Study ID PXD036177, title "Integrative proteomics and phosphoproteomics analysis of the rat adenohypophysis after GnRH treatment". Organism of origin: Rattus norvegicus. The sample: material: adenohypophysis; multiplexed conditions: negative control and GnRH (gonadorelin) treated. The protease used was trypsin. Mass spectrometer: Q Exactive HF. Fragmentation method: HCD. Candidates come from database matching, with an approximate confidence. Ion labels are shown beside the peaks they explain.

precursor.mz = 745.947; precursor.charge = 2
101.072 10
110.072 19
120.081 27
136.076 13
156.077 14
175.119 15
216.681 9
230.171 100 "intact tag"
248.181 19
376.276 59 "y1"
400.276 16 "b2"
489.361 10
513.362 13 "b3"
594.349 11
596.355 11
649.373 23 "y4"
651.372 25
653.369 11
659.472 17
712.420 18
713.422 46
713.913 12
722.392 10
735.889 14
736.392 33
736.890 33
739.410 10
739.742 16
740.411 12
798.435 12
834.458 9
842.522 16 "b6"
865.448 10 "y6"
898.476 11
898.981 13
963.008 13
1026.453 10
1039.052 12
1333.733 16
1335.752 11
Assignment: [+229.1629]-GILLTDGSEK[+229.1629]
Est. probability: 99%
Modified residues: a TMT 6/10/11-plex tag on the N-terminus and a TMT 6/10/11-plex tag on K10; Molecular formula: C60[13C]8H117N13[15N]2O21; Calculated monoisotopic mass: 1489.8758 Da; Explained intensity: 31%; Bond coverage: 5 of 9; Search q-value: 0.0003; Residues whose order the peaks leave open: G1-I2, T5-D6, G7-E9